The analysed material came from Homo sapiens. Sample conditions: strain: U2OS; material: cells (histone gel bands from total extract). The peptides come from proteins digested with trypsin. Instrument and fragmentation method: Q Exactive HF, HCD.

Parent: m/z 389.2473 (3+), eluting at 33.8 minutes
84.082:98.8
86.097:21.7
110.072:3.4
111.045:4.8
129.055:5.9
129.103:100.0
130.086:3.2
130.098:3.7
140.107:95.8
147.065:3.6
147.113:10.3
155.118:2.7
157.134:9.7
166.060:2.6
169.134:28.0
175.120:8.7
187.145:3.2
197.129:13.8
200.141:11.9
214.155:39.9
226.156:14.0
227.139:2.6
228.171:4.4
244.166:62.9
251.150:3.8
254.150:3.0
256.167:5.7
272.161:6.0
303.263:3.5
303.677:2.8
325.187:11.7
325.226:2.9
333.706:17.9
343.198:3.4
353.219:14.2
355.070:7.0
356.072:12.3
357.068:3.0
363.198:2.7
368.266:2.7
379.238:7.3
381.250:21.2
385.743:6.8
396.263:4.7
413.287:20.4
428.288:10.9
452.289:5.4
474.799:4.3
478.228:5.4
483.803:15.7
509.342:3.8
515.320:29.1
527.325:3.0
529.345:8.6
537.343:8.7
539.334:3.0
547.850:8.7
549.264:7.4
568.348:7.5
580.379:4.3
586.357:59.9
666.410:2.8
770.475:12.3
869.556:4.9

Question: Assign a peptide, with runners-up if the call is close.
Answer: AKPVK[Propionyl]ASK[Propionyl]PK (fairly confident, 90%)

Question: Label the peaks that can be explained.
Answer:
  84.082 K-NH3 immonium
  129.103 y1-H2O
  130.086 y1-NH3
  147.113 y1
  200.141 b2
  226.156 y2-H2O
  227.139 y2-NH3
  244.166 y2
  325.187 internal-K[Propionyl]AS-H2O
  325.226 internal-KPV
  343.198 internal-K[Propionyl]AS
  368.266 a4
  379.238 b4-NH3
  381.250 internal-PVK[Propionyl]
  385.743 y6^2+
  396.263 b4
  428.288 y3
  452.289 internal-PVK[Propionyl]A
  474.799 y8-H2O^2+
  483.803 y8^2+
  509.342 internal-KPVK[Propionyl]
  515.320 y4
  539.334 y9-NH3^2+
  547.850 y9^2+
  568.348 y5-H2O
  580.379 b5
  586.357 y5
  770.475 y6
  869.556 y7

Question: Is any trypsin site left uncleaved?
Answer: No, none.